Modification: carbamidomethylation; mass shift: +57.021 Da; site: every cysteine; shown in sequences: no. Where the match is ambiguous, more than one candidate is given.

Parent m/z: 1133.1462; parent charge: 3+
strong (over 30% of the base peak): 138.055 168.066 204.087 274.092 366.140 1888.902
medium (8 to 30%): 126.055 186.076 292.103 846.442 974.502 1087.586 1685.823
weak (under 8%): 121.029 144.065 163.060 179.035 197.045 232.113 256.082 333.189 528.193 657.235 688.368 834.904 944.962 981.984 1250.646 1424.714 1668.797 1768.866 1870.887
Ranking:
1. FN(HexNAc3Hex5NeuAc1)SSYLQGTNQITGR via the M+1 peak	very likely
Mods: an N-glycan of composition HexNAc3Hex5NeuAc1 on N2
Elemental formula: C137H218N26O73
Share of listed intensity explained: 88%
Bonds covered: 7 of 14
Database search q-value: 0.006
From protein: Apolipoprotein B-100 (APOB, P04114)
Precursor neutral mass: 3396.417 Da (M+1 peak)
Ions assigned:
- oxonium HexNAc, 204.087
- oxonium HexNAc fragment, 138.055
- Y1, 1888.902
- oxonium HexNAc-2H2O, 168.066
- oxonium HexHexNAc, 366.140
- oxonium NeuAc-H2O, 274.092
- oxonium HexNAc-H2O, 186.076
- y8, 846.442
- Y0, 1685.823
- oxonium NeuAc, 292.103
- y9, 974.502
- y10, 1087.586
- oxonium HexNAc fragment, 144.065
- Y1^2+, 944.962
- oxonium Hex2HexNAc, 528.193
- y13, 1424.714
- y3, 333.189
- y11, 1250.646
- y6, 688.368
- oxonium HexHexNAcNeuAc, 657.235

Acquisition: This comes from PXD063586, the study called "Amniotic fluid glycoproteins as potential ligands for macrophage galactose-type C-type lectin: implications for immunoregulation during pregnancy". Organism of origin: Homo sapiens. Sample details: material: amniotic fluid. Proteins were proteolysed with trypsin. The measurements were made on Orbitrap Exploris 480.